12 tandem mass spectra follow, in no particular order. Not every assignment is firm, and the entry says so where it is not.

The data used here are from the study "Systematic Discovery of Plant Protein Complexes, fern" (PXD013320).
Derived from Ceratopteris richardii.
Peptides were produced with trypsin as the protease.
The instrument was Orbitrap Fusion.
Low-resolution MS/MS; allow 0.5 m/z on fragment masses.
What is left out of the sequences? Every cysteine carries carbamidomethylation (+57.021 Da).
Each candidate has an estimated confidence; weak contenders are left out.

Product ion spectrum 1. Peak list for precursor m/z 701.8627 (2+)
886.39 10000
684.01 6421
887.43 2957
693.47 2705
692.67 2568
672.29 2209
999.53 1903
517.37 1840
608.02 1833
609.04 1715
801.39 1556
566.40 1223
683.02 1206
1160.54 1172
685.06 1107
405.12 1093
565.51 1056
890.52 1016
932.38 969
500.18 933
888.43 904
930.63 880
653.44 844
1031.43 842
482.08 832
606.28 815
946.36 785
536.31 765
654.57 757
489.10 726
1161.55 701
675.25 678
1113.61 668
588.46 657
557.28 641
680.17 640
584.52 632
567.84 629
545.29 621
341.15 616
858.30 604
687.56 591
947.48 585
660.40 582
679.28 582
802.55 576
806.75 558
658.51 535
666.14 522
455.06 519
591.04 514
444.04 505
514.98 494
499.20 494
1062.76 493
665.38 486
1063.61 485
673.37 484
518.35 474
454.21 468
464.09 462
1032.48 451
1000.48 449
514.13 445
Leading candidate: STTNLPEDLKER
Probability: 0.99
Interpreted peaks:
886.39 10000 <y7>
684.01 6421 <?>
887.43 2957 <y7 13C>
693.47 2705 <?>
692.67 2568 <prec-H2O++>
672.29 2209 <?>
999.53 1903 <y8>
517.37 1840 <b5>
608.02 1833 <y10++>
609.04 1715 <?>
801.39 1556 <?>
566.40 1223 <?>
683.02 1206 <?>
1160.54 1172 <?>
685.06 1107 <?>
405.12 1093 <?>
565.51 1056 <?>
890.52 1016 <?>
932.38 969 <?>
500.18 933 <b5-NH3>
888.43 904 <?>
930.63 880 <?>
653.44 844 <?>
1031.43 842 <?>
482.08 832 <?>
606.28 815 <?>
946.36 785 <?>
536.31 765 <?>
654.57 757 <?>
489.10 726 <?>
1161.55 701 <?>
675.25 678 <?>
1113.61 668 <y9>
588.46 657 <?>
557.28 641 <?>
680.17 640 <?>
584.52 632 <?>
567.84 629 <?>
545.29 621 <y4>
341.15 616 <?>
858.30 604 <b8>
687.56 591 <?>
947.48 585 <?>
660.40 582 <y5>
679.28 582 <?>
802.55 576 <?>
806.75 558 <?>
658.51 535 <y11++>
666.14 522 <?>
455.06 519 <?>
591.04 514 <?>
444.04 505 <?>
514.98 494 <?>
499.20 494 <b5-H2O>
1062.76 493 <?>
665.38 486 <?>
1063.61 485 <?>
673.37 484 <?>
518.35 474 <b5 13C>
454.21 468 <?>
464.09 462 <?>
1032.48 451 <?>
1000.48 449 <y8 13C>
514.13 445 <?>

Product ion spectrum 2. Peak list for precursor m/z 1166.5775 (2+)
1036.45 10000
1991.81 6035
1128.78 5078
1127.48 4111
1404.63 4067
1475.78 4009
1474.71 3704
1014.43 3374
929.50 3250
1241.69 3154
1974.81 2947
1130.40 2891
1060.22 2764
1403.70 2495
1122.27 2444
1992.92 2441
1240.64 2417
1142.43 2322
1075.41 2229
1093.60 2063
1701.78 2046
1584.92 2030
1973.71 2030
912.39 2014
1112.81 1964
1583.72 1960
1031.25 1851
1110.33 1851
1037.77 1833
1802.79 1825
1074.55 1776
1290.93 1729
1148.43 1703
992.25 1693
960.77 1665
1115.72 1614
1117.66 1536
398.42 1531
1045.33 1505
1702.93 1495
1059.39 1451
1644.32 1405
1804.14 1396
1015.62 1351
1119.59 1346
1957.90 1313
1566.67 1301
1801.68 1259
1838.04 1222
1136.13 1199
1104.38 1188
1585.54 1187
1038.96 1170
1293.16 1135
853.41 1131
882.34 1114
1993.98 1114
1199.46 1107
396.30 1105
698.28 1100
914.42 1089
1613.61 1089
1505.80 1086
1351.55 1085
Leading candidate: NVGAGMTGGLAYLLDEDNSLPPK
Probability: 0.90
Interpreted peaks:
1036.45 10000 <?>
1991.81 6035 <b20>
1128.78 5078 <?>
1127.48 4111 <y10>
1404.63 4067 <?>
1475.78 4009 <y13 13C>
1474.71 3704 <y13>
1014.43 3374 <y9>
929.50 3250 <b11>
1241.69 3154 <?>
1974.81 2947 <b20-NH3>
1130.40 2891 <?>
1060.22 2764 <y21++>
1403.70 2495 <y12>
1122.27 2444 <?>
1992.92 2441 <b20 13C>
1240.64 2417 <y11>
1142.43 2322 <?>
1075.41 2229 <b12-NH3>
1093.60 2063 <?>
1701.78 2046 <y16>
1584.92 2030 <?>
1973.71 2030 <?>
912.39 2014 <b11-NH3>
1112.81 1964 <?>
1583.72 1960 <?>
1031.25 1851 <?>
1110.33 1851 <?>
1037.77 1833 <?>
1802.79 1825 <y17>
1074.55 1776 <b12-H2O>
1290.93 1729 <?>
1148.43 1703 <?>
992.25 1693 <?>
960.77 1665 <?>
1115.72 1614 <?>
1117.66 1536 <?>
398.42 1531 <?>
1045.33 1505 <?>
1702.93 1495 <y16 13C>
1059.39 1451 <?>
1644.32 1405 <?>
1804.14 1396 <?>
1015.62 1351 <y9 13C>
1119.59 1346 <?>
1957.90 1313 <?>
1566.67 1301 <?>
1801.68 1259 <?>
1838.04 1222 <?>
1136.13 1199 <?>
1104.38 1188 <?>
1585.54 1187 <?>
1038.96 1170 <?>
1293.16 1135 <?>
853.41 1131 <?>
882.34 1114 <y8-NH3>
1993.98 1114 <?>
1199.46 1107 <?>
396.30 1105 <?>
698.28 1100 <?>
914.42 1089 <?>
1613.61 1089 <?>
1505.80 1086 <?>
1351.55 1085 <?>

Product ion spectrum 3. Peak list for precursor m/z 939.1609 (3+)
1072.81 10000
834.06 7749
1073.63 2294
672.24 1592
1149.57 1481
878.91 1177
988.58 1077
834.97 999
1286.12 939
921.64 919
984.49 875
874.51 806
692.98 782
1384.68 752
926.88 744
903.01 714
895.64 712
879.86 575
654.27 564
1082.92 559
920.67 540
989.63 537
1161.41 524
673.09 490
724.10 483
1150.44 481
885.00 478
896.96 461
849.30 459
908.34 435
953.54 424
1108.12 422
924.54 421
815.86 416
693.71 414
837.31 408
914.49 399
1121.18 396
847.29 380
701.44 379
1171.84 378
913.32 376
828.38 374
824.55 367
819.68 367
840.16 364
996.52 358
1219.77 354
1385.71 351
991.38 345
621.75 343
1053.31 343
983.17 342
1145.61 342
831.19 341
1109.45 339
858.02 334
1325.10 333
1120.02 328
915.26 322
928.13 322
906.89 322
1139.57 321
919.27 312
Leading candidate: AEASELAPALPVPGQPEGINVAEMVVAR
Probability: 0.90
Interpreted peaks:
1072.81 10000 <y21++>
834.06 7749 <y16++>
1073.63 2294 <?>
672.24 1592 <b7>
1149.57 1481 <b12>
878.91 1177 <?>
988.58 1077 <y9 or y19++>
834.97 999 <?>
1286.12 939 <b26++>
921.64 919 <?>
984.49 875 <?>
874.51 806 <y8>
692.98 782 <?>
1384.68 752 <y13>
926.88 744 <?>
903.01 714 <?>
895.64 712 <?>
879.86 575 <?>
654.27 564 <b7-H2O>
1082.92 559 <?>
920.67 540 <?>
989.63 537 <?>
1161.41 524 <?>
673.09 490 <b7 13C>
724.10 483 <?>
1150.44 481 <b12 13C>
885.00 478 <?>
896.96 461 <?>
849.30 459 <?>
908.34 435 <?>
953.54 424 <b10>
1108.12 422 <y22++>
924.54 421 <?>
815.86 416 <?>
693.71 414 <?>
837.31 408 <?>
914.49 399 <b19++>
1121.18 396 <?>
847.29 380 <?>
701.44 379 <?>
1171.84 378 <?>
913.32 376 <?>
828.38 374 <?>
824.55 367 <?>
819.68 367 <?>
840.16 364 <?>
996.52 358 <?>
1219.77 354 <?>
1385.71 351 <y13 13C>
991.38 345 <?>
621.75 343 <?>
1053.31 343 <?>
983.17 342 <?>
1145.61 342 <?>
831.19 341 <?>
1109.45 339 <?>
858.02 334 <?>
1325.10 333 <?>
1120.02 328 <?>
915.26 322 <?>
928.13 322 <?>
906.89 322 <?>
1139.57 321 <?>
919.27 312 <?>

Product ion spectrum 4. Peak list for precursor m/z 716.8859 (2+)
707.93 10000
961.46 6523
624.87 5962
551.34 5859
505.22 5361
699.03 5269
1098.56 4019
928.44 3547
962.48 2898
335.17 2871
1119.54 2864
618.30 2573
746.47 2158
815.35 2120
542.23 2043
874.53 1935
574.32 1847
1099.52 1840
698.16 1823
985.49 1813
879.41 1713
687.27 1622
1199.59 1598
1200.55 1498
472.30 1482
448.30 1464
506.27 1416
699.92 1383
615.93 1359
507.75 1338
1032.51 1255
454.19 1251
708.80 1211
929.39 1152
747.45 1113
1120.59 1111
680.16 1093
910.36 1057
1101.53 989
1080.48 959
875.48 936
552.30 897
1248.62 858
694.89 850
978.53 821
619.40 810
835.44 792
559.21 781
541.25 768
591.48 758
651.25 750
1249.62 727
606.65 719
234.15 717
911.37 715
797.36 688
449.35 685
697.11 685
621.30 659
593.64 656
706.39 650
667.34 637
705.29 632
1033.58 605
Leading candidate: AIESASQQLGLTSK
Probability: 0.99
Interpreted peaks:
707.93 10000 <prec-H2O++>
961.46 6523 <y9>
624.87 5962 <y12++>
551.34 5859 <y11-H2O++>
505.22 5361 <y5>
699.03 5269 <?>
1098.56 4019 <b11>
928.44 3547 <b9>
962.48 2898 <y9 13C>
335.17 2871 <y3>
1119.54 2864 <y11>
618.30 2573 <y6>
746.47 2158 <y7>
815.35 2120 <b8>
542.23 2043 <b6-NH3>
874.53 1935 <y8>
574.32 1847 <?>
1099.52 1840 <b11 13C>
698.16 1823 <?>
985.49 1813 <b10>
879.41 1713 <?>
687.27 1622 <b7>
1199.59 1598 <b12>
1200.55 1498 <b12 13C>
472.30 1482 <b5>
448.30 1464 <y4>
506.27 1416 <y5 13C>
699.92 1383 <?>
615.93 1359 <y12-H2O++>
507.75 1338 <?>
1032.51 1255 <y10>
454.19 1251 <b5-H2O>
708.80 1211 <?>
929.39 1152 <b9 13C>
747.45 1113 <y7 13C>
1120.59 1111 <y11 13C>
680.16 1093 <?>
910.36 1057 <b9-H2O>
1101.53 989 <y11-H2O>
1080.48 959 <b11-H2O>
875.48 936 <y8 13C>
552.30 897 <?>
1248.62 858 <y12>
694.89 850 <?>
978.53 821 <?>
619.40 810 <y6 13C>
835.44 792 <?>
559.21 781 <b6>
541.25 768 <b6-H2O>
591.48 758 <?>
651.25 750 <?>
1249.62 727 <y12 13C>
606.65 719 <?>
234.15 717 <y2>
911.37 715 <?>
797.36 688 <b8-H2O>
449.35 685 <?>
697.11 685 <?>
621.30 659 <?>
593.64 656 <?>
706.39 650 <?>
667.34 637 <?>
705.29 632 <?>
1033.58 605 <y10 13C>

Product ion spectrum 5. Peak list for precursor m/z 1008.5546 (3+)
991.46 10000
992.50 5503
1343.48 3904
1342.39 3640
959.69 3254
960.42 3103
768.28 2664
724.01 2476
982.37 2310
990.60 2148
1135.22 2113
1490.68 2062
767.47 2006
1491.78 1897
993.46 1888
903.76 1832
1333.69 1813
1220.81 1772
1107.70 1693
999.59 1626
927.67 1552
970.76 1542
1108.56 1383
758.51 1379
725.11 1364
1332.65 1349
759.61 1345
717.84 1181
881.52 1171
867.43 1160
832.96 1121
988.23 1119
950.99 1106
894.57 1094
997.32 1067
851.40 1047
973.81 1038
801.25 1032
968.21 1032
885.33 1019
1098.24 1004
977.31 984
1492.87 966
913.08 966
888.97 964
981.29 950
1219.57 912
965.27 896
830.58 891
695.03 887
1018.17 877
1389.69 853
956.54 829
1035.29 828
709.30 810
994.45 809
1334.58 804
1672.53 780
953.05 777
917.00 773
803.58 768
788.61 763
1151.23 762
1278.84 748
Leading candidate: EGRPIEKPIYNHVTGLLDPPETILPPK
Probability: 0.90
Interpreted peaks:
991.46 10000 <y9>
992.50 5503 <y9 13C>
1343.48 3904 <?>
1342.39 3640 <b24++>
959.69 3254 <b17++>
960.42 3103 <?>
768.28 2664 <?>
724.01 2476 <?>
982.37 2310 <?>
990.60 2148 <?>
1135.22 2113 <?>
1490.68 2062 <y14>
767.47 2006 <b13++>
1491.78 1897 <y14 13C>
993.46 1888 <?>
903.76 1832 <?>
1333.69 1813 <?>
1220.81 1772 <?>
1107.70 1693 <y20++>
999.59 1626 <?>
927.67 1552 <b25+++>
970.76 1542 <?>
1108.56 1383 <?>
758.51 1379 <b13-H2O++>
725.11 1364 <?>
1332.65 1349 <y12>
759.61 1345 <?>
717.84 1181 <b12++>
881.52 1171 <?>
867.43 1160 <?>
832.96 1121 <?>
988.23 1119 <?>
950.99 1106 <?>
894.57 1094 <y8>
997.32 1067 <?>
851.40 1047 <?>
973.81 1038 <?>
801.25 1032 <?>
968.21 1032 <?>
885.33 1019 <?>
1098.24 1004 <?>
977.31 984 <?>
1492.87 966 <?>
913.08 966 <?>
888.97 964 <?>
981.29 950 <?>
1219.57 912 <y11>
965.27 896 <?>
830.58 891 <?>
695.03 887 <?>
1018.17 877 <?>
1389.69 853 <y13>
956.54 829 <?>
1035.29 828 <?>
709.30 810 <?>
994.45 809 <?>
1334.58 804 <?>
1672.53 780 <?>
953.05 777 <?>
917.00 773 <?>
803.58 768 <?>
788.61 763 <?>
1151.23 762 <?>
1278.84 748 <?>

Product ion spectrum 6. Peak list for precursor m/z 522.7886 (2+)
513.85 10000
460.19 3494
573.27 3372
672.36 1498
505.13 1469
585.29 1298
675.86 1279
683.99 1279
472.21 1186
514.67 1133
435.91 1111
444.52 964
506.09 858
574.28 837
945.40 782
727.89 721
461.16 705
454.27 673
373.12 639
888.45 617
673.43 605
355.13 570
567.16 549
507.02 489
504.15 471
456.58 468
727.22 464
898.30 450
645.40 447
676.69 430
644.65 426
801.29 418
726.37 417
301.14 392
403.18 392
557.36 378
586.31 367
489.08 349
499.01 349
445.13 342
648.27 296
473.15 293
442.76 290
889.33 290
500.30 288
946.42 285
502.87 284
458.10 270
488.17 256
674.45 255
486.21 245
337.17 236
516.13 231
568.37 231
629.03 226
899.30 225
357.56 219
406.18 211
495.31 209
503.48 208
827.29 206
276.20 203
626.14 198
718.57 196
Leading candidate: VGSEVLGNAAK
Probability: 0.99
Interpreted peaks:
513.85 10000 <prec-H2O++>
460.19 3494 <y5>
573.27 3372 <y6>
672.36 1498 <y7>
505.13 1469 <?>
585.29 1298 <b6>
675.86 1279 <?>
683.99 1279 <?>
472.21 1186 <b5>
514.67 1133 <?>
435.91 1111 <y9-H2O++>
444.52 964 <y9++>
506.09 858 <?>
574.28 837 <y6 13C>
945.40 782 <y10>
727.89 721 <?>
461.16 705 <y5 13C>
454.27 673 <b5-H2O>
373.12 639 <b4>
888.45 617 <y9>
673.43 605 <y7 13C>
355.13 570 <b4-H2O>
567.16 549 <?>
507.02 489 <?>
504.15 471 <?>
456.58 468 <?>
727.22 464 <?>
898.30 450 <?>
645.40 447 <?>
676.69 430 <?>
644.65 426 <?>
801.29 418 <?>
726.37 417 <?>
301.14 392 <?>
403.18 392 <y4>
557.36 378 <?>
586.31 367 <b6 13C>
489.08 349 <?>
499.01 349 <?>
445.13 342 <?>
648.27 296 <?>
473.15 293 <b5 13C>
442.76 290 <?>
889.33 290 <y9 13C>
500.30 288 <?>
946.42 285 <y10 13C>
502.87 284 <?>
458.10 270 <?>
488.17 256 <?>
674.45 255 <?>
486.21 245 <?>
337.17 236 <?>
516.13 231 <?>
568.37 231 <?>
629.03 226 <?>
899.30 225 <?>
357.56 219 <?>
406.18 211 <?>
495.31 209 <?>
503.48 208 <?>
827.29 206 <b9>
276.20 203 <?>
626.14 198 <?>
718.57 196 <?>

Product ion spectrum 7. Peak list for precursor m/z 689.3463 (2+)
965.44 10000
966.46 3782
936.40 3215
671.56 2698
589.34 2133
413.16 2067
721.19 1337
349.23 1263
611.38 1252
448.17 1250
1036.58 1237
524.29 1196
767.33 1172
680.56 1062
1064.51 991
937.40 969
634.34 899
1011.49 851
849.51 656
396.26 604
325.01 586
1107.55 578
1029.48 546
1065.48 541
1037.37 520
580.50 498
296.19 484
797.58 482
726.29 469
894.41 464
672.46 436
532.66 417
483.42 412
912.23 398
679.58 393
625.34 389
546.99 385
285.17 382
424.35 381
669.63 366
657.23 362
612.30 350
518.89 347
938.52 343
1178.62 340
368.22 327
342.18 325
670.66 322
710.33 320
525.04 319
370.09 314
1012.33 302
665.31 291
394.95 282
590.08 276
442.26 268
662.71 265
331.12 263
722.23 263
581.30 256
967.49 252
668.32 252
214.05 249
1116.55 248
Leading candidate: EALQSQSSVVSDK
Probability: 0.99
Interpreted peaks:
965.44 10000 <?>
966.46 3782 <?>
936.40 3215 <y9>
671.56 2698 <?>
589.34 2133 <y11++>
413.16 2067 <?>
721.19 1337 <y7>
349.23 1263 <y3>
611.38 1252 <?>
448.17 1250 <y4>
1036.58 1237 <?>
524.29 1196 <?>
767.33 1172 <?>
680.56 1062 <prec-H2O++>
1064.51 991 <y10>
937.40 969 <y9 13C>
634.34 899 <y6>
1011.49 851 <b10-H2O>
849.51 656 <y8>
396.26 604 <?>
325.01 586 <?>
1107.55 578 <?>
1029.48 546 <b10>
1065.48 541 <y10 13C>
1037.37 520 <?>
580.50 498 <?>
296.19 484 <b3-H2O>
797.58 482 <?>
726.29 469 <b7-H2O>
894.41 464 <?>
672.46 436 <?>
532.66 417 <?>
483.42 412 <?>
912.23 398 <?>
679.58 393 <?>
625.34 389 <?>
546.99 385 <?>
285.17 382 <?>
424.35 381 <?>
669.63 366 <?>
657.23 362 <b6>
612.30 350 <?>
518.89 347 <?>
938.52 343 <?>
1178.62 340 <?>
368.22 327 <?>
342.18 325 <?>
670.66 322 <?>
710.33 320 <?>
525.04 319 <?>
370.09 314 <?>
1012.33 302 <b10-H2O 13C>
665.31 291 <?>
394.95 282 <?>
590.08 276 <?>
442.26 268 <b4>
662.71 265 <?>
331.12 263 <y3-H2O>
722.23 263 <y7 13C>
581.30 256 <?>
967.49 252 <?>
668.32 252 <?>
214.05 249 <?>
1116.55 248 <b11>

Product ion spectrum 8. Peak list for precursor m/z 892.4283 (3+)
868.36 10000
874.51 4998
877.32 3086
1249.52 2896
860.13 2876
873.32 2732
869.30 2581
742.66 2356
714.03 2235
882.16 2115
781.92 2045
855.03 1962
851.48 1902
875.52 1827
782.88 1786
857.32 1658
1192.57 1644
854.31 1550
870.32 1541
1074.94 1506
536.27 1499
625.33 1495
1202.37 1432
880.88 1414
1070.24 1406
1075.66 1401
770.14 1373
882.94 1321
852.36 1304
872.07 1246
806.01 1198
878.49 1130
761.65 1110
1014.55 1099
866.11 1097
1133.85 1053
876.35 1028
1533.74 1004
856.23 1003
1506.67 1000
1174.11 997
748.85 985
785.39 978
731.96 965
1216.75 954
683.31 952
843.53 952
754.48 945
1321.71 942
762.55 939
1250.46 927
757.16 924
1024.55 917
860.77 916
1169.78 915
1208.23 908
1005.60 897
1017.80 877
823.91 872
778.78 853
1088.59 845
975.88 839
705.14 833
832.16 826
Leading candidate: RVVGDPFQNGVEQGPQVSDEQFDK
Probability: 0.90
Interpreted peaks:
868.36 10000 <y7>
874.51 4998 <?>
877.32 3086 <?>
1249.52 2896 <y11>
860.13 2876 <?>
873.32 2732 <?>
869.30 2581 <y7 13C>
742.66 2356 <b14++>
714.03 2235 <b13++>
882.16 2115 <?>
781.92 2045 <?>
855.03 1962 <b16++>
851.48 1902 <?>
875.52 1827 <?>
782.88 1786 <?>
857.32 1658 <?>
1192.57 1644 <y10>
854.31 1550 <?>
870.32 1541 <?>
1074.94 1506 <y19++>
536.27 1499 <?>
625.33 1495 <y11++>
1202.37 1432 <?>
880.88 1414 <?>
1070.24 1406 <b20++>
1075.66 1401 <?>
770.14 1373 <?>
882.94 1321 <?>
852.36 1304 <?>
872.07 1246 <?>
806.01 1198 <?>
878.49 1130 <?>
761.65 1110 <?>
1014.55 1099 <?>
866.11 1097 <?>
1133.85 1053 <?>
876.35 1028 <?>
1533.74 1004 <?>
856.23 1003 <?>
1506.67 1000 <y13>
1174.11 997 <?>
748.85 985 <?>
785.39 978 <?>
731.96 965 <?>
1216.75 954 <?>
683.31 952 <?>
843.53 952 <?>
754.48 945 <?>
1321.71 942 <?>
762.55 939 <?>
1250.46 927 <y11 13C>
757.16 924 <?>
1024.55 917 <?>
860.77 916 <?>
1169.78 915 <b11>
1208.23 908 <?>
1005.60 897 <b19++>
1017.80 877 <?>
823.91 872 <?>
778.78 853 <?>
1088.59 845 <?>
975.88 839 <?>
705.14 833 <?>
832.16 826 <y15++>

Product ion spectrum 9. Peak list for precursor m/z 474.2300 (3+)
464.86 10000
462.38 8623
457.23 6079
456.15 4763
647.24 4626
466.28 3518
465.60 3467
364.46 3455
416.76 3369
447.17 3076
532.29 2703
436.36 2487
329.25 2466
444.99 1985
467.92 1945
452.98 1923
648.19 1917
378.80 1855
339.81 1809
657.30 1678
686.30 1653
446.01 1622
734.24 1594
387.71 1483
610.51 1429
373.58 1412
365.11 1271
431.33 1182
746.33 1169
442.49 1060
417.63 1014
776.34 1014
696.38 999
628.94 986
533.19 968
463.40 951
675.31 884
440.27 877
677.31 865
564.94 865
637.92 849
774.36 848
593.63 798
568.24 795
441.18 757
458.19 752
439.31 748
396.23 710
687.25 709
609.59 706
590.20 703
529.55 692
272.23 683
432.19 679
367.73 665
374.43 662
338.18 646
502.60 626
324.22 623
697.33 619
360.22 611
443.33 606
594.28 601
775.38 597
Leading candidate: ERIEM[Oxidation]VDDAAQK
Probability: 0.98
Interpreted peaks:
464.86 10000 <?>
462.38 8623 <?>
457.23 6079 <?>
456.15 4763 <?>
647.24 4626 <y6>
466.28 3518 <?>
465.60 3467 <?>
364.46 3455 <?>
416.76 3369 <?>
447.17 3076 <y8++>
532.29 2703 <y5>
436.36 2487 <?>
329.25 2466 <?>
444.99 1985 <?>
467.92 1945 <?>
452.98 1923 <?>
648.19 1917 <y6 13C>
378.80 1855 <b6-H2O++>
339.81 1809 <?>
657.30 1678 <b5-H2O>
686.30 1653 <?>
446.01 1622 <?>
734.24 1594 <?>
387.71 1483 <b6++>
610.51 1429 <?>
373.58 1412 <y7++>
365.11 1271 <?>
431.33 1182 <?>
746.33 1169 <y7>
442.49 1060 <?>
417.63 1014 <?>
776.34 1014 <?>
696.38 999 <?>
628.94 986 <?>
533.19 968 <y5 13C>
463.40 951 <?>
675.31 884 <b5>
440.27 877 <?>
677.31 865 <?>
564.94 865 <?>
637.92 849 <?>
774.36 848 <b6>
593.63 798 <?>
568.24 795 <y10++>
441.18 757 <?>
458.19 752 <?>
439.31 748 <?>
396.23 710 <?>
687.25 709 <?>
609.59 706 <?>
590.20 703 <?>
529.55 692 <?>
272.23 683 <?>
432.19 679 <?>
367.73 665 <?>
374.43 662 <?>
338.18 646 <b5++>
502.60 626 <?>
324.22 623 <y6++>
697.33 619 <?>
360.22 611 <?>
443.33 606 <?>
594.28 601 <?>
775.38 597 <?>

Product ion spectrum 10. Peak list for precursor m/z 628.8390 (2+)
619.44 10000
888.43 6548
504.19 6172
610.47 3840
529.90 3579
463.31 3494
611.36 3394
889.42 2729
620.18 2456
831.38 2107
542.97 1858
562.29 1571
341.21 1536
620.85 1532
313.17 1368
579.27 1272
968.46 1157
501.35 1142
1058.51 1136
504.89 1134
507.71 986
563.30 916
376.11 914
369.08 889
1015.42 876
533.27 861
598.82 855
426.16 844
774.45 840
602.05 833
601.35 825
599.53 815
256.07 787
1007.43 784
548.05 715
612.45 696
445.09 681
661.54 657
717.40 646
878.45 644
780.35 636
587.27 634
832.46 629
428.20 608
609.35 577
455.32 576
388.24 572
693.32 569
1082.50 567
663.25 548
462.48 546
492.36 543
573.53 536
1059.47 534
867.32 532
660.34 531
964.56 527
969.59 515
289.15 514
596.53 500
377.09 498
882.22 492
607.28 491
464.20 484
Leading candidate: VVGIGGGGSNAVNR
Probability: 0.98
Interpreted peaks:
619.44 10000 <prec-H2O++>
888.43 6548 <y10>
504.19 6172 <?>
610.47 3840 <?>
529.90 3579 <y12++>
463.31 3494 <?>
611.36 3394 <?>
889.42 2729 <y10 13C>
620.18 2456 <?>
831.38 2107 <y9>
542.97 1858 <?>
562.29 1571 <?>
341.21 1536 <a4>
620.85 1532 <?>
313.17 1368 <?>
579.27 1272 <b8-H2O or y13++>
968.46 1157 <b12>
501.35 1142 <y11++>
1058.51 1136 <y12>
504.89 1134 <?>
507.71 986 <?>
563.30 916 <?>
376.11 914 <?>
369.08 889 <b4>
1015.42 876 <?>
533.27 861 <?>
598.82 855 <?>
426.16 844 <b5>
774.45 840 <y8>
602.05 833 <?>
601.35 825 <?>
599.53 815 <?>
256.07 787 <b3>
1007.43 784 <?>
548.05 715 <?>
612.45 696 <?>
445.09 681 <?>
661.54 657 <?>
717.40 646 <y7>
878.45 644 <?>
780.35 636 <b10-H2O>
587.27 634 <?>
832.46 629 <y9 13C>
428.20 608 <?>
609.35 577 <?>
455.32 576 <a6>
388.24 572 <y3>
693.32 569 <?>
1082.50 567 <b13>
663.25 548 <?>
462.48 546 <?>
492.36 543 <?>
573.53 536 <?>
1059.47 534 <y12 13C>
867.32 532 <?>
660.34 531 <y6>
964.56 527 <?>
969.59 515 <b12 13C>
289.15 514 <y2>
596.53 500 <?>
377.09 498 <?>
882.22 492 <?>
607.28 491 <?>
464.20 484 <?>

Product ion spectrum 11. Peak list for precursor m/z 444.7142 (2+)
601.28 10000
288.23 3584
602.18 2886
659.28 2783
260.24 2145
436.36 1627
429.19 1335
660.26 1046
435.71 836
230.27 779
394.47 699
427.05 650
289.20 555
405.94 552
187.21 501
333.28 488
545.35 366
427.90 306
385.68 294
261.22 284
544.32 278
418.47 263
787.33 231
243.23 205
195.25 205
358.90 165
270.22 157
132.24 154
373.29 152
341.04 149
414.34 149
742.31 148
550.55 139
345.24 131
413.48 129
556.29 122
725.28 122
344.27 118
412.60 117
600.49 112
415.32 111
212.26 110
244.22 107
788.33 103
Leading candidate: TWGGNPEK
Probability: 0.99
Interpreted peaks:
601.28 10000 <y6>
288.23 3584 <b2>
602.18 2886 <y6 13C>
659.28 2783 <?>
260.24 2145 <a2>
436.36 1627 <?>
429.19 1335 <?>
660.26 1046 <?>
435.71 836 <prec-H2O++>
230.27 779 <?>
394.47 699 <y7++>
427.05 650 <?>
289.20 555 <?>
405.94 552 <?>
187.21 501 <?>
333.28 488 <?>
545.35 366 <?>
427.90 306 <?>
385.68 294 <?>
261.22 284 <?>
544.32 278 <y5>
418.47 263 <?>
787.33 231 <y7>
243.23 205 <?>
195.25 205 <?>
358.90 165 <?>
270.22 157 <?>
132.24 154 <?>
373.29 152 <?>
341.04 149 <?>
414.34 149 <?>
742.31 148 <?>
550.55 139 <?>
345.24 131 <?>
413.48 129 <?>
556.29 122 <?>
725.28 122 <?>
344.27 118 <?>
412.60 117 <?>
600.49 112 <?>
415.32 111 <?>
212.26 110 <?>
244.22 107 <?>
788.33 103 <y7 13C>

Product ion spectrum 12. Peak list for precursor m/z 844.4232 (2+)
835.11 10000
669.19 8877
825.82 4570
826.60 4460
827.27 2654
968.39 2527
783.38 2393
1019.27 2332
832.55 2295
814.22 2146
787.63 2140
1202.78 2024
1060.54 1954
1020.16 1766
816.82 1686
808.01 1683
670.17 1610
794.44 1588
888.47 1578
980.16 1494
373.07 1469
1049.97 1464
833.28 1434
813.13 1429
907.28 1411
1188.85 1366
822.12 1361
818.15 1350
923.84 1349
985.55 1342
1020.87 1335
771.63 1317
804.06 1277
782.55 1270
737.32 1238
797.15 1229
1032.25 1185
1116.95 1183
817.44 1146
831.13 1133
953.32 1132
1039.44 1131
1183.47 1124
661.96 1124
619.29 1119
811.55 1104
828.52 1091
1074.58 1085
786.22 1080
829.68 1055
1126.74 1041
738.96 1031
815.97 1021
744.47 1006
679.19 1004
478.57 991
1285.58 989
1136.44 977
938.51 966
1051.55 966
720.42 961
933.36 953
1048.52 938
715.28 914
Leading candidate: LLM[Oxidation]MGSAGEIPQAPEK
Probability: 0.55
Alternatives: LLMM[Oxidation]GSAGEIPQAPEK (confidence 0.45)
Localization is not certain.
Interpreted peaks (top candidate):
835.11 10000 <prec-H2O++>
669.19 8877 <y6>
825.82 4570 <?>
826.60 4460 <?>
827.27 2654 <?>
968.39 2527 <y9>
783.38 2393 <?>
1019.27 2332 <b10>
832.55 2295 <?>
814.22 2146 <?>
787.63 2140 <?>
1202.78 2024 <?>
1060.54 1954 <?>
1020.16 1766 <b10 13C>
816.82 1686 <?>
808.01 1683 <?>
670.17 1610 <y6 13C>
794.44 1588 <?>
888.47 1578 <?>
980.16 1494 <?>
373.07 1469 <y3>
1049.97 1464 <?>
833.28 1434 <?>
813.13 1429 <?>
907.28 1411 <?>
1188.85 1366 <?>
822.12 1361 <?>
818.15 1350 <?>
923.84 1349 <?>
985.55 1342 <?>
1020.87 1335 <?>
771.63 1317 <?>
804.06 1277 <?>
782.55 1270 <?>
737.32 1238 <?>
797.15 1229 <?>
1032.25 1185 <?>
1116.95 1183 <?>
817.44 1146 <?>
831.13 1133 <?>
953.32 1132 <?>
1039.44 1131 <y10>
1183.47 1124 <y12>
661.96 1124 <?>
619.29 1119 <?>
811.55 1104 <?>
828.52 1091 <?>
1074.58 1085 <?>
786.22 1080 <?>
829.68 1055 <?>
1126.74 1041 <?>
738.96 1031 <?>
815.97 1021 <?>
744.47 1006 <?>
679.19 1004 <?>
478.57 991 <?>
1285.58 989 <?>
1136.44 977 <?>
938.51 966 <?>
1051.55 966 <?>
720.42 961 <?>
933.36 953 <?>
1048.52 938 <?>
715.28 914 <?>